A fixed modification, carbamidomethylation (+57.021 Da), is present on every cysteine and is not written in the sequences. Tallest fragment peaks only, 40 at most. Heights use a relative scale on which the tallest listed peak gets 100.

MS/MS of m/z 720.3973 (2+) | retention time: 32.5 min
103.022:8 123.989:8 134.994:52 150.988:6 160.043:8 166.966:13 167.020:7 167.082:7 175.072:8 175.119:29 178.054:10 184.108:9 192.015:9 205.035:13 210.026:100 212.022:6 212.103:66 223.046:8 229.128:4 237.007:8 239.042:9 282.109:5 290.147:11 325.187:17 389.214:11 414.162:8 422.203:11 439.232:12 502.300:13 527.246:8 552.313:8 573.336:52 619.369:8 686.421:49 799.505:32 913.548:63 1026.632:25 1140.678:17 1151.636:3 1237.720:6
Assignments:
| m/z | ion |
|---|---|
| 175.072 | a2 |
| 175.119 | y1 |
| 184.108 | int PN-CO |
| 212.103 | int PN |
| 282.109 | b3-H2O |
| 290.147 | y2 |
| 325.187 | int PNL |
| 389.214 | y3 |
| 414.162 | b4 |
| 439.232 | int PNLN |
| 502.300 | y4 |
| 527.246 | b5 |
| 552.313 | int PNLNL |
| 573.336 | y5 |
| 619.369 | y11^2 |
| 686.421 | y6 |
| 799.505 | y7 |
| 913.548 | y8 |
| 1026.632 | y9 |
| 1140.678 | y10 |
| 1237.720 | y11 |
Likeliest peptide: DSPNLNLIALVDR
Confidence: confident
Molecular formula: C62H106N18O21; Calculated monoisotopic mass: 1438.7780 Da; Precursor mass error: +1.4 ppm; Share of listed intensity explained: 61%; Bonds covered: 11 of 12; Observed mass: 1438.780 Da; Order taken from the database: D1-S2

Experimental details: The digestion used trypsin. Fragment spectra were generated by HCD and measured on Q Exactive HF.